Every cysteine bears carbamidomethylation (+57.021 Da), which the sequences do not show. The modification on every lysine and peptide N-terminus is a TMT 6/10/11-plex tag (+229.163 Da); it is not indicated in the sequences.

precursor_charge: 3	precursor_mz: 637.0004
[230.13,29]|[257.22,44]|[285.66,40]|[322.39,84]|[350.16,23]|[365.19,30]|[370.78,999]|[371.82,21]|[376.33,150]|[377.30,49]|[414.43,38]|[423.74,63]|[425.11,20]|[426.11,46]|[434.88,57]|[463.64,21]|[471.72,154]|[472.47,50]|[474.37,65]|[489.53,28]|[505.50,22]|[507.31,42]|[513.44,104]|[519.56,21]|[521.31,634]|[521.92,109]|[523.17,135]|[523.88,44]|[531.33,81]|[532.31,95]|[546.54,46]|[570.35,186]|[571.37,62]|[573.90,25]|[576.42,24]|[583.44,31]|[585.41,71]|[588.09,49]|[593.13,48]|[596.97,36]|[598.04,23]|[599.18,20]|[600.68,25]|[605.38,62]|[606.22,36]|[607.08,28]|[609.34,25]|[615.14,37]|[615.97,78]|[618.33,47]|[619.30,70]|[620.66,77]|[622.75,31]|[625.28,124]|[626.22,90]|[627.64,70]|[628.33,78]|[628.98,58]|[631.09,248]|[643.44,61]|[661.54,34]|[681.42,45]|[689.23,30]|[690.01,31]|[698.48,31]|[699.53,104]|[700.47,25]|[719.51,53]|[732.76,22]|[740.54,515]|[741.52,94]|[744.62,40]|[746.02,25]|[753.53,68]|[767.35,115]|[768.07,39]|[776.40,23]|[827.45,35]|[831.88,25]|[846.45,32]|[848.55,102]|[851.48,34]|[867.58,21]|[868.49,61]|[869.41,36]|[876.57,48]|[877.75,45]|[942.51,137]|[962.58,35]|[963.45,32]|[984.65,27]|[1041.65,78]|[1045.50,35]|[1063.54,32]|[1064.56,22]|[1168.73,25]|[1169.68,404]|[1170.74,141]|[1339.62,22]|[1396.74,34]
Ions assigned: {"376.33": "y1", "377.30": "y1 isotope", "474.37": "y6 2+", "505.50": "b3", "513.44": "y2", "531.33": "y7 2+", "532.31": "b8 2+", "570.35": "y3", "571.37": "y3 isotope", "631.09": "p-H2O 3+", "699.53": "y4", "700.47": "y4 isotope", "719.51": "b5", "767.35": "b12 2+", "848.55": "b6", "962.58": "b7", "1063.54": "b8", "1064.56": "b8 isotope", "1396.74": "b11"}
Top hit: SMGTLENTFEGHK
Chance of being right: 0.99
Also possible: none
Mods: only the fixed ones; Molecular formula: C77[13C]8H135N19[15N]2O26S; Monoisotopic mass: 1907.9817 Da; Mass error: -1.2 ppm; Cleavages seen: 9 of 12; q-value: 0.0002; Protein's organism: Homo sapiens; Order taken from the database: S1-G3, T4-L5

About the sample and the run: The sample comes from Homo sapiens. Protease for the digest: trypsin. The instrument in this experiment was Orbitrap Fusion Lumos; ions were fragmented by CID. Fragments were measured at unit resolution, so match them within 0.5 m/z.